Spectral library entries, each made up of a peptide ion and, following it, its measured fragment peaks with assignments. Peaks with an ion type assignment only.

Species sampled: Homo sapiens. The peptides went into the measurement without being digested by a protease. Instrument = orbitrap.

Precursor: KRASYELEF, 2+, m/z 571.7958
(120.0808, 795) "imm F"; (136.0756, 721) "imm Y"; (166.0862, 280) "y1"; (277.1187, 300) "y2-H2O"; (368.1929, 62) "b6++"; (372.1763, 74) "int. ELE"; (606.3375, 96) "b5"; (707.3842, 230) "a6"
(735.3779, 999) "b6"; (820.4644, 497) "a7"; (848.4626, 251) "b7"; (949.5079, 156) "a8"; (977.5037, 145) "b8"
Confidence: very strong, 98%